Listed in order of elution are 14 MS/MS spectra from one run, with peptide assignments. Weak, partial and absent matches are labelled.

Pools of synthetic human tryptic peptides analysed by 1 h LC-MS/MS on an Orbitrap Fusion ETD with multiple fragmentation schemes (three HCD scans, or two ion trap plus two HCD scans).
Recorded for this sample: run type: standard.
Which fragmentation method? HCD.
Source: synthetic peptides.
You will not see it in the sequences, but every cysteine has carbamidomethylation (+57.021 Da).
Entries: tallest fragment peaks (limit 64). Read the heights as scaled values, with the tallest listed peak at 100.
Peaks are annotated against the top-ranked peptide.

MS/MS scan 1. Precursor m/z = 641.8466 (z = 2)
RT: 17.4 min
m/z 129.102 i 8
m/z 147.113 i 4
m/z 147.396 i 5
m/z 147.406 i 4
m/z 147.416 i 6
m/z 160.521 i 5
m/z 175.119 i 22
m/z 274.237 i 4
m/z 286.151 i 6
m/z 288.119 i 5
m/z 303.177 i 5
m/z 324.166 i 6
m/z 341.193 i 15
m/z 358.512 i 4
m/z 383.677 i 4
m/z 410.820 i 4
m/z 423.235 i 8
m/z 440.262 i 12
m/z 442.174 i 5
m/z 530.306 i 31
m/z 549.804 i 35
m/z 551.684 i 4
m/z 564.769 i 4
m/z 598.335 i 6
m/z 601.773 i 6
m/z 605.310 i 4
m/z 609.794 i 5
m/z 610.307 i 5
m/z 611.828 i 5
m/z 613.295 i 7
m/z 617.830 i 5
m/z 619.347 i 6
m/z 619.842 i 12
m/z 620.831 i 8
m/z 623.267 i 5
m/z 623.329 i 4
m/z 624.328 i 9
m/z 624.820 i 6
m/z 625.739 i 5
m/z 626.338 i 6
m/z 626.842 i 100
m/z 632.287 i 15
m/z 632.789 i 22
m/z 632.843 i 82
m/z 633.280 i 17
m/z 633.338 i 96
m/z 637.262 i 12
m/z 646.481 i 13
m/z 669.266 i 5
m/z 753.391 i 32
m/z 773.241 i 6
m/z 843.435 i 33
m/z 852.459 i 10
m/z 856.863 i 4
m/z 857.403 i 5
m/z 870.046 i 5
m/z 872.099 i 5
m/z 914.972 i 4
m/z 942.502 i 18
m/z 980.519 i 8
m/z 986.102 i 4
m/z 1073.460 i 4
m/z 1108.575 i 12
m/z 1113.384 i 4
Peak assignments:
175.119	y(1)
303.177	y(2)
530.306	y(4)
843.435	y(7)
942.502	y(8)
549.804	y(9)²⁺
598.335	y(10)²⁺
341.193	b(3)
440.262	b(4)
753.391	b(7)
852.459	b(8)
980.519	b(9)
1108.575	b(10)
286.151	y(2)-NH3
324.166	b(3)-NH3
423.235	b(4)-NH3
632.843	prec-H2O²⁺
633.338	prec-NH3²⁺
Leading candidate: SPRVPSEVQQR [0.99]

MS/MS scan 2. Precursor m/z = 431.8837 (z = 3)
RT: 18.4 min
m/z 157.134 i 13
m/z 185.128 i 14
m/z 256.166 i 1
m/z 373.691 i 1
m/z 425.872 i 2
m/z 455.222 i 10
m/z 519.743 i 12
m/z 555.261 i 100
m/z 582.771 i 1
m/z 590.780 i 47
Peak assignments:
373.691	y(6)²⁺
455.222	y(7)²⁺
519.743	y(8)²⁺
555.261	y(9)²⁺
590.780	y(10)²⁺
185.128	b(2)
256.166	b(3)
157.134	a(2)
Leading candidate: LAAEYCPGTRR [0.99]

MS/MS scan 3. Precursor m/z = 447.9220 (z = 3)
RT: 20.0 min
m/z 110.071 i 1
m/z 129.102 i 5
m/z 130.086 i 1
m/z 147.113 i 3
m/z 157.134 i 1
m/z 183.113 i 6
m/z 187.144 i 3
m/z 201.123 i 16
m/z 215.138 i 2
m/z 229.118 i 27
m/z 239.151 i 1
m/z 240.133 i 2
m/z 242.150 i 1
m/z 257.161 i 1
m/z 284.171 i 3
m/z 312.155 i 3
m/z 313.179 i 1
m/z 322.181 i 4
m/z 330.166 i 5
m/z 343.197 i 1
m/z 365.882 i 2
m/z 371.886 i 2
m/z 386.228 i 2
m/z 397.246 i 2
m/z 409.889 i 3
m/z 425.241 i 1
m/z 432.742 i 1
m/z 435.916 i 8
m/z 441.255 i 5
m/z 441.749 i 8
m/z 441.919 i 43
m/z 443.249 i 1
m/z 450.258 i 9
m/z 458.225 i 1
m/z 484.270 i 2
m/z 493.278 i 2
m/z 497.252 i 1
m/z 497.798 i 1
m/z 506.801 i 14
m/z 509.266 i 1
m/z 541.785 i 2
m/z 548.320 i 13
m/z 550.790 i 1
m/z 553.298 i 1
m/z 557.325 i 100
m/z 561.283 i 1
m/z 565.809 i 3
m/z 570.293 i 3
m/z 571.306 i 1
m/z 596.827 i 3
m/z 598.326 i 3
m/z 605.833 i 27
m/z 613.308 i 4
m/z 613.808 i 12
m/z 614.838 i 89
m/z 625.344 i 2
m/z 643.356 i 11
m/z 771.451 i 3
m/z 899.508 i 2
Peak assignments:
147.113	y(1)
284.171	y(2)
643.356	y(5)
322.181	y(5)²⁺
771.451	y(6)
386.228	y(6)²⁺
899.508	y(7)
450.258	y(7)²⁺
506.801	y(8)²⁺
557.325	y(9)²⁺
371.886	y(9)³⁺
614.838	y(10)²⁺
229.118	b(2)
330.166	b(3)
443.249	b(4)
571.306	b(5)
598.326	b(10)²⁺
129.102	y(1)-H2O
130.086	y(1)-NH3
441.749	y(7)-NH3²⁺
548.320	y(9)-H2O²⁺
605.833	y(10)-H2O²⁺
312.155	b(3)-H2O
425.241	b(4)-H2O
553.298	b(5)-H2O
201.123	a(2)
441.919	prec-H2O³⁺
187.144	internal TL-CO
215.138	internal TL
242.150	internal LQ
257.161	internal QK
343.197	internal TLQ
458.225	internal DTLQ
497.252	internal PYVH
110.071	imm. H
Leading candidate: LDTLQKPYVHK [0.99]

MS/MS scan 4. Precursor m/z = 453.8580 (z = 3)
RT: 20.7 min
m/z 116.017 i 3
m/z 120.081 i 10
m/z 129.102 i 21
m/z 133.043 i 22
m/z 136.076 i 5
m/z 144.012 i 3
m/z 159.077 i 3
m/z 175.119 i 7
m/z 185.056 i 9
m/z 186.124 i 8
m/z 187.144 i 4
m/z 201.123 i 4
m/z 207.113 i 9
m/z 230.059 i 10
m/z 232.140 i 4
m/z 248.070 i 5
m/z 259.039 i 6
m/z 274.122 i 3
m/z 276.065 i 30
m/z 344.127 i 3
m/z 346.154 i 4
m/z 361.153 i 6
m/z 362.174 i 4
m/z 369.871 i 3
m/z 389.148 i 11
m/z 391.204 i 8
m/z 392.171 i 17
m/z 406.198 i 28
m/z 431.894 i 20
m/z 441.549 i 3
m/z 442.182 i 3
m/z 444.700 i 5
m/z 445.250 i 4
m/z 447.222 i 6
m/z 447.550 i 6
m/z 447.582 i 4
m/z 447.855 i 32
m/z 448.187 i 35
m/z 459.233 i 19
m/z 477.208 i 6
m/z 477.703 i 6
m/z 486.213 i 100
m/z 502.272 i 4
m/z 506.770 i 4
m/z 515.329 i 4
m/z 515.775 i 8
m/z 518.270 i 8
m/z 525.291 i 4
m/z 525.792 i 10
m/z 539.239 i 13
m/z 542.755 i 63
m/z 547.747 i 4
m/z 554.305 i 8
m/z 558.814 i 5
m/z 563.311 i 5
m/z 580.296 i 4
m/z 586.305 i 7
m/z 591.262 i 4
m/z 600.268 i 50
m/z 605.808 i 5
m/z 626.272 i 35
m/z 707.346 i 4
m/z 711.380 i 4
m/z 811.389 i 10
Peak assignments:
175.119	y(1)
232.140	y(2)
392.171	y(3)
539.239	y(4)
626.272	y(5)
811.389	y(7)
406.198	y(7)²⁺
486.213	y(8)²⁺
542.755	y(9)²⁺
362.174	y(9)³⁺
600.268	y(10)²⁺
276.065	b(2)
389.148	b(3)
477.208	y(8)-H2O²⁺
477.703	y(8)-NH3²⁺
591.262	y(10)-H2O²⁺
133.043	a(1)
248.070	a(2)
361.153	a(3)
447.855	prec-H2O³⁺
448.187	prec-NH3³⁺
186.124	internal GK
274.122	internal IC
346.154	internal CGK
120.081	imm. F
Leading candidate: CDICGKSFCGR [0.99]

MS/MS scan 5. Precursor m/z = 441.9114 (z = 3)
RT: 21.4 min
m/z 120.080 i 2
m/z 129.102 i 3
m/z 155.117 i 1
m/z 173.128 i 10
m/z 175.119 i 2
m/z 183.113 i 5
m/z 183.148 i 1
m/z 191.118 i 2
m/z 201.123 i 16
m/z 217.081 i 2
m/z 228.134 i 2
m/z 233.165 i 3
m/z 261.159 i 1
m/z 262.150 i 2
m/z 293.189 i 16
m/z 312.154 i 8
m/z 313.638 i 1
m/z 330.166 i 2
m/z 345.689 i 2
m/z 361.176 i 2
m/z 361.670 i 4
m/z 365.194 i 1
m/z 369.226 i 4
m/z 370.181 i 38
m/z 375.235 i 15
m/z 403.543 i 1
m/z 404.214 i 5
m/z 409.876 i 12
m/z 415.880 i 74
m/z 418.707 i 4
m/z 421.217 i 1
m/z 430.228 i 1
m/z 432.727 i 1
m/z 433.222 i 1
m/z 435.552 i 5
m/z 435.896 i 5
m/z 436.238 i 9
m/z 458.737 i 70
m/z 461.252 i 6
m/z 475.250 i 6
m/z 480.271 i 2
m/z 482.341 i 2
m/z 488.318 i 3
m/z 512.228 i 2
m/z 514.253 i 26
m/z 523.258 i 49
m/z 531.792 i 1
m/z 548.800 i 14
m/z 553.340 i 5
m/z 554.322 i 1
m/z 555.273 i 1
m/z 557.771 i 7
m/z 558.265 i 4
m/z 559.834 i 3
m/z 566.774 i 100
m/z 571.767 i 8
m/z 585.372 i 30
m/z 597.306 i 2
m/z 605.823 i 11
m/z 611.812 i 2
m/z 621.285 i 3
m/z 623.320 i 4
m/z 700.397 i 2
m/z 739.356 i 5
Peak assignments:
175.119	y(1)
262.150	y(2)
375.235	y(3)
488.318	y(4)
585.372	y(5)
293.189	y(5)²⁺
700.397	y(6)
480.271	y(8)²⁺
548.800	y(9)²⁺
605.823	y(10)²⁺
404.214	y(10)³⁺
228.134	b(2)
365.194	b(3)
739.356	b(6)
370.181	b(6)²⁺
418.707	b(7)²⁺
475.250	b(8)²⁺
531.792	b(9)²⁺
597.306	y(10)-NH3²⁺
361.176	b(6)-H2O²⁺
361.670	b(6)-NH3²⁺
436.238	prec-NH3³⁺
512.228	internal HKMD
Leading candidate: INHKMDPIISR [0.99]

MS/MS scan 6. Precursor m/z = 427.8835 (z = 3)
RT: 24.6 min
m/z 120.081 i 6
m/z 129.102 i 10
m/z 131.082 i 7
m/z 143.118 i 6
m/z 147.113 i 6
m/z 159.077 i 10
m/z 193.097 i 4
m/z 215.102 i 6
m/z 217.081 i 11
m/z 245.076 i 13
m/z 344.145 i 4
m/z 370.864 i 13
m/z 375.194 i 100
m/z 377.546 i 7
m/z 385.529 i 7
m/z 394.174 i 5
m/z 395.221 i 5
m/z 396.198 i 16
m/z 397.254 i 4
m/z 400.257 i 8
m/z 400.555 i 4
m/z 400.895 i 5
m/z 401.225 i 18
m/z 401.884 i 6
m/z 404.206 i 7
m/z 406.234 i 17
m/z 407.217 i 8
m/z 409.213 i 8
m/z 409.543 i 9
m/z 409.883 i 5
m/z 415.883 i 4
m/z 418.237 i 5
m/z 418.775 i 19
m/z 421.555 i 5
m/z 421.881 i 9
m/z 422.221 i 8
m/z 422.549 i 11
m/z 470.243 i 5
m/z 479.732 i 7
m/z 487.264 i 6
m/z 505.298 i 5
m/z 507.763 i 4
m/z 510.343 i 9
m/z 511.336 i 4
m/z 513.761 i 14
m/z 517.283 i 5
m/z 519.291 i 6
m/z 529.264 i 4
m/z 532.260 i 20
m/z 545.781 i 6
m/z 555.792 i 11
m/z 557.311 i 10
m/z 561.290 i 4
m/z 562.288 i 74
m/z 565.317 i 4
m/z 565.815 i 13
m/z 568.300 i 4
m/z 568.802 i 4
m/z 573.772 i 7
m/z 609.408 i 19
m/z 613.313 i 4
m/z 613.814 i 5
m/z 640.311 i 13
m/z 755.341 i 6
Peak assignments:
470.243	y(7)²⁺
513.761	y(8)²⁺
562.288	y(9)²⁺
375.194	y(9)³⁺
404.206	y(10)³⁺
159.077	b(2)
422.221	b(8)-NH3²⁺
131.082	a(2)
421.881	prec-H2O³⁺
120.081	imm. F
Leading candidate: ASPSLTRFCSR [0.90]

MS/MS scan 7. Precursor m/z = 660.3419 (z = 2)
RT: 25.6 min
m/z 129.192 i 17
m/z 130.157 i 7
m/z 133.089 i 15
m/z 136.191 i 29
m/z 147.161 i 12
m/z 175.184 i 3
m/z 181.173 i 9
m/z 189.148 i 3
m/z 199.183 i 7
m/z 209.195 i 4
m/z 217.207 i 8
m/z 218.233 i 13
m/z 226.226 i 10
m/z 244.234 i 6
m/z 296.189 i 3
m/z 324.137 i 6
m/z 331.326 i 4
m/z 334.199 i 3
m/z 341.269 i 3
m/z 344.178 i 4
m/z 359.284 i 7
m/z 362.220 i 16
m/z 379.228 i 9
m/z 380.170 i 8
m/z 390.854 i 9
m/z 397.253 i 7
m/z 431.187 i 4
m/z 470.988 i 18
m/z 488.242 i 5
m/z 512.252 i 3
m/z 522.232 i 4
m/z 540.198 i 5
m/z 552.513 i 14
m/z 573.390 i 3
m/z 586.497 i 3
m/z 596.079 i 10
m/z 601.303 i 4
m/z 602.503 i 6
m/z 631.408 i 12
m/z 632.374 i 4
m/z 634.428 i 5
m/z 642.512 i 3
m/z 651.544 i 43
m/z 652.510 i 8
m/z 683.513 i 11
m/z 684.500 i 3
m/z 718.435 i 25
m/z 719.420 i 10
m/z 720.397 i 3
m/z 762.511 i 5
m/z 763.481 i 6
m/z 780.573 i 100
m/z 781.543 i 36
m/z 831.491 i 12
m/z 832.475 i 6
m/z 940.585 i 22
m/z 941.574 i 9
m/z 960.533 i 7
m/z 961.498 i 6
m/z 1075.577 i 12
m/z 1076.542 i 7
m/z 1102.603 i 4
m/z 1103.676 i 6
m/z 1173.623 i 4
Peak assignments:
763.481	y(7)-NH3
1173.623	y(10)-NH3
Leading candidate: ESYCPPRVLAK [0.60]

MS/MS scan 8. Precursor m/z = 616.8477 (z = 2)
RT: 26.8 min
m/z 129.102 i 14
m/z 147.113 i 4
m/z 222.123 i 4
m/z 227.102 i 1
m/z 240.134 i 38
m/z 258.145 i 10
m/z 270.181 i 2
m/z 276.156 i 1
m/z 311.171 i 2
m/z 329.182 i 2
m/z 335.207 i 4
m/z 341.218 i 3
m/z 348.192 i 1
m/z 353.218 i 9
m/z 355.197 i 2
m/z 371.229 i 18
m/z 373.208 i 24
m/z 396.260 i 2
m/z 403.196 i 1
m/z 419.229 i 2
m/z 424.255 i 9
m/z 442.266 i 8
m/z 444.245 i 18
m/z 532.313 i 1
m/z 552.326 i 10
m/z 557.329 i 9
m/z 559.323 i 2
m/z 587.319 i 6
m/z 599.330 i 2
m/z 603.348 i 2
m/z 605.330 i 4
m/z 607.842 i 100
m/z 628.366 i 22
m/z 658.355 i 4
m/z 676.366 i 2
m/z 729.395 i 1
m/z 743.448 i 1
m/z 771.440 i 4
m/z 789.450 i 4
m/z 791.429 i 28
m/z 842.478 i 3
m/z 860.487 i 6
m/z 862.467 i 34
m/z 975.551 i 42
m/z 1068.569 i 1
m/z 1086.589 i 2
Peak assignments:
147.113	y(1)
276.156	y(2)
373.208	y(3)
444.245	y(4)
557.329	y(5)
628.366	y(6)
791.429	y(7)
862.467	y(8)
975.551	y(9)
552.326	y(10)²⁺
258.145	b(2)
371.229	b(3)
442.266	b(4)
605.330	b(5)
676.366	b(6)
789.450	b(7)
860.487	b(8)
1086.589	b(10)
129.102	y(1)-H2O
355.197	y(3)-H2O
240.134	b(2)-H2O
353.218	b(3)-H2O
424.255	b(4)-H2O
587.319	b(5)-H2O
658.355	b(6)-H2O
771.440	b(7)-H2O
842.478	b(8)-H2O
1068.569	b(10)-H2O
607.842	prec-H2O²⁺
227.102	internal PE
348.192	internal LAY
419.229	internal LAYA
Leading candidate: EKLAYAIAPEK [0.99]

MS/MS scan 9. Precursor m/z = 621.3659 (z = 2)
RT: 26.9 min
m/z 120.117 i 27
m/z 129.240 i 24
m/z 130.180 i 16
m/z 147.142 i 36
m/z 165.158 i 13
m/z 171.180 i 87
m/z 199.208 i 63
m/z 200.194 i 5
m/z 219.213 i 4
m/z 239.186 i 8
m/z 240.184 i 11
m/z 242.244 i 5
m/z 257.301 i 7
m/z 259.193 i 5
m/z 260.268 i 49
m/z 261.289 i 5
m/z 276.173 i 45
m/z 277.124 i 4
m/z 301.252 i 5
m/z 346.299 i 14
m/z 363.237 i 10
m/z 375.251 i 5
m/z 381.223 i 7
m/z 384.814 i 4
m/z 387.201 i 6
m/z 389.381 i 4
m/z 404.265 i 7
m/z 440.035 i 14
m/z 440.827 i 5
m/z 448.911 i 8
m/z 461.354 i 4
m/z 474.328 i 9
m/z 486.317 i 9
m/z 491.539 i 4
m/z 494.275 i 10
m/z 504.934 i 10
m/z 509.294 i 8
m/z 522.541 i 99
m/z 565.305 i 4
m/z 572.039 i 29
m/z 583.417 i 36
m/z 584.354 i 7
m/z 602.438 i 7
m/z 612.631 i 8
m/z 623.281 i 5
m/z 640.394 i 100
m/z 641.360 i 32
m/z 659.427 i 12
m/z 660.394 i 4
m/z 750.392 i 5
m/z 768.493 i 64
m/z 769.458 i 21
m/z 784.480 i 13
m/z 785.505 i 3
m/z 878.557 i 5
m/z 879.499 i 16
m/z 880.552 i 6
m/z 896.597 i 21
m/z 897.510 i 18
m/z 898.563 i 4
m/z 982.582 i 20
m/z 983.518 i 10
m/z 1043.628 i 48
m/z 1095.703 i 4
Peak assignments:
879.499	y(8)-NH3
584.354	b(5)-H2O
Leading candidate: VVFQKGPPEIK [0.60]

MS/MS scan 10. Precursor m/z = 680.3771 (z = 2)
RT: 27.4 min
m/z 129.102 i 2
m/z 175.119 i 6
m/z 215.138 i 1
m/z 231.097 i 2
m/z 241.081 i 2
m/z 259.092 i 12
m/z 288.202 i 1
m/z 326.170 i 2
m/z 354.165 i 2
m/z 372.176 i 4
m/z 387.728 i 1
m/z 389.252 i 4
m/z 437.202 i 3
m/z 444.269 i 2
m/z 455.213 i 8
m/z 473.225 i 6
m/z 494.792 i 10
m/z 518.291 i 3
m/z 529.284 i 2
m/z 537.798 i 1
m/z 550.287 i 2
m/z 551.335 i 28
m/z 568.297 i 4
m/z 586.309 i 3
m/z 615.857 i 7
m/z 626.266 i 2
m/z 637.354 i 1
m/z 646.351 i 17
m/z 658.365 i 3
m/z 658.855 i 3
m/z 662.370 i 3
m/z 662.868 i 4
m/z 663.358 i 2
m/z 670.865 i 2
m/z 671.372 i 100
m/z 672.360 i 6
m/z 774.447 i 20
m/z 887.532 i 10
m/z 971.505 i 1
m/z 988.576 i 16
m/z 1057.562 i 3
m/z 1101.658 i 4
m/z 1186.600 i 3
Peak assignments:
175.119	y(1)
288.202	y(2)
389.252	y(3)
518.291	y(4)
646.351	y(5)
774.447	y(6)
387.728	y(6)²⁺
887.532	y(7)
444.269	y(7)²⁺
988.576	y(8)
494.792	y(8)²⁺
1101.658	y(9)
551.335	y(9)²⁺
615.857	y(10)²⁺
259.092	b(2)
372.176	b(3)
473.225	b(4)
586.309	b(5)
971.505	b(8)
241.081	b(2)-H2O
354.165	b(3)-H2O
455.213	b(4)-H2O
568.297	b(5)-H2O
231.097	a(2)
671.372	prec-H2O²⁺
215.138	internal IT
Leading candidate: EEITLKQETLR [0.99]

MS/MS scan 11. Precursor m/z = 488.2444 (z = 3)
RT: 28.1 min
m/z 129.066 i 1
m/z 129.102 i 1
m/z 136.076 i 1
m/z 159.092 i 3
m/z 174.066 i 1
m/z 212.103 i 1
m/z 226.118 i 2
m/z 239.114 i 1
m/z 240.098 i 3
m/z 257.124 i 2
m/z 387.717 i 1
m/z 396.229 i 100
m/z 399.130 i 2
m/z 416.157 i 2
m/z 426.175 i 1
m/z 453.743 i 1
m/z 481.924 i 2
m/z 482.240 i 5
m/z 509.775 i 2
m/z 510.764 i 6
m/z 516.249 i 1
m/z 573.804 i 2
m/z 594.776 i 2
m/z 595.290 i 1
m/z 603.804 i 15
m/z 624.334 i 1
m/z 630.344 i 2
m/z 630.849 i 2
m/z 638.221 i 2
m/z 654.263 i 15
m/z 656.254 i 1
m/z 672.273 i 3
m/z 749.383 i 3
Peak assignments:
396.229	y(6)²⁺
453.743	y(7)²⁺
510.764	y(8)²⁺
603.804	y(9)²⁺
257.124	b(2)
672.273	b(5)
387.717	y(6)-NH3²⁺
595.290	y(9)-NH3²⁺
239.114	b(2)-H2O
240.098	b(2)-NH3
426.175	b(3)-NH3
654.263	b(5)-H2O
482.240	prec-H2O³⁺
416.157	internal WND
136.076	imm. Y
159.092	imm. W
Leading candidate: QQWNDPRLSYR [0.90]

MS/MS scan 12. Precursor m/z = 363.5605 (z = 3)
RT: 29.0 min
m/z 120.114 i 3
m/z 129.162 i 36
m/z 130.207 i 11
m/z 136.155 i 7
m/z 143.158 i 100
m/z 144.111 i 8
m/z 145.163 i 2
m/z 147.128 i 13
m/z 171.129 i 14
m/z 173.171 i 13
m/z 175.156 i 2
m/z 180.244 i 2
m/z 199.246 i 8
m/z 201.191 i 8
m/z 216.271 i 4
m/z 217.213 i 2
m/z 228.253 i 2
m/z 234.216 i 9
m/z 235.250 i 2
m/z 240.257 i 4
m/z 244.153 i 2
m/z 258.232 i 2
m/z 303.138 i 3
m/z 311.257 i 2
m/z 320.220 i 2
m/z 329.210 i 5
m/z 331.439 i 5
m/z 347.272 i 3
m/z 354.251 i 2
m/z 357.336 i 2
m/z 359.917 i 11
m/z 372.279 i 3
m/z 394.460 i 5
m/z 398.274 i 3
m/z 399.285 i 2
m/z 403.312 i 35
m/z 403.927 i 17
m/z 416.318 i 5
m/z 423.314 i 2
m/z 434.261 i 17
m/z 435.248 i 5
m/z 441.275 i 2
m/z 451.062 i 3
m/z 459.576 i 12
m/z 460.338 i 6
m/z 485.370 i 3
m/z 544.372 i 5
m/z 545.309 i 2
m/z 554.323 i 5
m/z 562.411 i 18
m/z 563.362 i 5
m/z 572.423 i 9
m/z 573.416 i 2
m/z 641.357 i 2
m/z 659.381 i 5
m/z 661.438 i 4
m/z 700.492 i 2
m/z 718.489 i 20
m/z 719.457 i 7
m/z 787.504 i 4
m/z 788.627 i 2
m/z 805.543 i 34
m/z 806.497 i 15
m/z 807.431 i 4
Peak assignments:
434.261	y(4)
Leading candidate: GLISGVKSLSK [0.60]

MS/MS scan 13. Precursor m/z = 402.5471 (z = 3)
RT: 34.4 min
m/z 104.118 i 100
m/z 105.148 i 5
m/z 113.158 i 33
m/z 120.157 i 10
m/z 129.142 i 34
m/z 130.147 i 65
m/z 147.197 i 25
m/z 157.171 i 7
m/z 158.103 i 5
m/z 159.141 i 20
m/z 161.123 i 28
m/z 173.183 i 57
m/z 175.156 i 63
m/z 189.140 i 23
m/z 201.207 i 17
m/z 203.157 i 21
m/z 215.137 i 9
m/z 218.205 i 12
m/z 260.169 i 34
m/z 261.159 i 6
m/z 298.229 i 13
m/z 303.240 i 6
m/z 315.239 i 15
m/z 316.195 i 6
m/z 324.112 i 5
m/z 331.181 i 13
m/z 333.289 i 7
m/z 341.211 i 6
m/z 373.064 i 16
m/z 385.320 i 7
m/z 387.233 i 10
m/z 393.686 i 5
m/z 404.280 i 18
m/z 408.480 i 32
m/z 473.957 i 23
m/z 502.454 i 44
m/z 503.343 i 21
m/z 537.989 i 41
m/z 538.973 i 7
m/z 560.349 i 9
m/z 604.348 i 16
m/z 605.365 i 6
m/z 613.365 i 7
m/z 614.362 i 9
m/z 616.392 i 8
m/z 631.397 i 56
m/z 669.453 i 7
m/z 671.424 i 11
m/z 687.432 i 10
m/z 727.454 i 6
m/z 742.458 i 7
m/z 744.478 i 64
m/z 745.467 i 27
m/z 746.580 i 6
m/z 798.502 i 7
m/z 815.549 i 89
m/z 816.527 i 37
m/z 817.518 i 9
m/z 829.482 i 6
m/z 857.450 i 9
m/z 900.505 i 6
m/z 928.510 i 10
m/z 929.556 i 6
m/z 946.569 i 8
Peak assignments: no ion series assigned
Leading candidate: MAGMALARAWK [0.60]

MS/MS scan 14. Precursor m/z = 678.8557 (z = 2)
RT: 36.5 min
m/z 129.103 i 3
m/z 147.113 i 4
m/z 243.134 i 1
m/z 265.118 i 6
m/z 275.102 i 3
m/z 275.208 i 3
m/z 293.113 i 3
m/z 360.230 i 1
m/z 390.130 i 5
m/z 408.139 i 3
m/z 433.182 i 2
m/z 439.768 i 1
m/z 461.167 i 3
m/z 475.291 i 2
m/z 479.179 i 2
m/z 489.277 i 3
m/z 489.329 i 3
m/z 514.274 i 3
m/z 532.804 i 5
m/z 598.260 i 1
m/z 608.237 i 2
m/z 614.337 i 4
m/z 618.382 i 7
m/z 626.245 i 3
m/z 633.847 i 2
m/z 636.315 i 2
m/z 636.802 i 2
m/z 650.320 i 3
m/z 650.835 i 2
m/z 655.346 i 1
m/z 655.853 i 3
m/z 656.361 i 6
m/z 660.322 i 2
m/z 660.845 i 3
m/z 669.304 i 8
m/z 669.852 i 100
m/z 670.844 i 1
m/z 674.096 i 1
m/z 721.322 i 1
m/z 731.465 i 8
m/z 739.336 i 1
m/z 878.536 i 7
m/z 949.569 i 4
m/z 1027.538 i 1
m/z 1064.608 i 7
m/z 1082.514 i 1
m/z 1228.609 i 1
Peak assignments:
147.113	y(1)
275.208	y(2)
618.382	y(5)
731.465	y(6)
878.536	y(7)
439.768	y(7)²⁺
949.569	y(8)
475.291	y(8)²⁺
1064.608	y(9)
532.804	y(9)²⁺
614.337	y(10)²⁺
293.113	b(2)
408.139	b(3)
479.179	b(4)
626.245	b(5)
739.336	b(6)
1082.514	b(9)
129.103	y(1)-H2O
275.102	b(2)-H2O
390.130	b(3)-H2O
461.167	b(4)-H2O
608.237	b(5)-H2O
721.322	b(6)-H2O
265.118	a(2)
669.852	prec-H2O²⁺
243.134	internal IE
Leading candidate: EYDAFIETIKK [0.99]